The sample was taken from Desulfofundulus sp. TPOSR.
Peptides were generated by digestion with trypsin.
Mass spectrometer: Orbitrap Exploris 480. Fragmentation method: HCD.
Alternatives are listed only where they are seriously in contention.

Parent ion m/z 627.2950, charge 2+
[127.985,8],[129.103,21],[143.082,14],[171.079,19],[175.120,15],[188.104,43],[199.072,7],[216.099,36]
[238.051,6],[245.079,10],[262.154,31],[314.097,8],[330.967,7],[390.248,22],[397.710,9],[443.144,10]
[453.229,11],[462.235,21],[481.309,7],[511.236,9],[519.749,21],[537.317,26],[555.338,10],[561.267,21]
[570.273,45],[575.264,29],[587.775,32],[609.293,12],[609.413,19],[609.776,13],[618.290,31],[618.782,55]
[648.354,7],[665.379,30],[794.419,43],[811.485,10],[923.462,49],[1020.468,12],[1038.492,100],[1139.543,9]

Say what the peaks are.
175.120: y1+
188.104: a2+
199.072: b2-NH3+
216.099: b2+
245.079: internal DE
262.154: y2+
314.097: b3-NH3+
390.248: y3+
397.710: y6++
443.144: b4-NH3+
453.229: y7-H2O++
462.235: y7++
511.236: y8-NH3++
519.749: y8++
537.317: y4+
561.267: y9-H2O++
570.273: y9++
618.290: parent-H2O++
618.782: parent-NH3++
648.354: y5-NH3+
665.379: y5+
794.419: y6+
923.462: y7+
1038.492: y8+
1139.543: y9+

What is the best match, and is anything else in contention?
NTDEEQFKSR
Assignment confidence: confident, 99%
Other possibilities: -

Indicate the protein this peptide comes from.
Ribosome-binding ATPase YchF (ychF, A0A6N7IRK0, Desulfofundulus thermobenzoicus), residues 205 to 214; number of other genes with the same peptide: 1.

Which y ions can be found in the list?
y1, y2, y3, y4, y5, y6, y7, y8 and y9.

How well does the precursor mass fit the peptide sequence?
The deviation from the calculated m/z of 627.2915 is +5.6 ppm.